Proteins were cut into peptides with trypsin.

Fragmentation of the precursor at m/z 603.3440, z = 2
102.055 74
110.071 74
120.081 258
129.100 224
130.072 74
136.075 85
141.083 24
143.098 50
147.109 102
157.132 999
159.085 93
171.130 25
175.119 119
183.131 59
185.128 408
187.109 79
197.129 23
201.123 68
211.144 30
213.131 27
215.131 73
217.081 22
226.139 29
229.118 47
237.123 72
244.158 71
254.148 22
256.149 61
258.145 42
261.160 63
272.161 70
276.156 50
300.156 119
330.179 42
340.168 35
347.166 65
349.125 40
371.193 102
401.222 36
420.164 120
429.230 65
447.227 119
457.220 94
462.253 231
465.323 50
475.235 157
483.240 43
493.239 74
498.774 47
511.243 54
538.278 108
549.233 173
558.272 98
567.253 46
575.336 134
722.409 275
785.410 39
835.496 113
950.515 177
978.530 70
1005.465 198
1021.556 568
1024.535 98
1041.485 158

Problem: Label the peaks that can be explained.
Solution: 276.156 = y2 +EK; 462.253 = y4 +SV; 575.336 = y5 +I; 722.409 = y6 +F; 835.496 = y7 +I; 950.515 = y8 +D; 1021.556 = y9 +A; 185.128 = b2 +AI; 371.193 = b4 +AD; 258.145 = y2-18; 157.132 = a2; 187.109 = internal SV; 201.123 = internal IS; 229.118 = internal DI; 261.160 = internal IF; 300.156 = internal IAD; 102.055 = E immonium; 120.081 = F immonium

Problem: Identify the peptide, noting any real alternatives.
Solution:
  AIADIFISVEK	0.99

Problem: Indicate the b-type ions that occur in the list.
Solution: b2 and b4.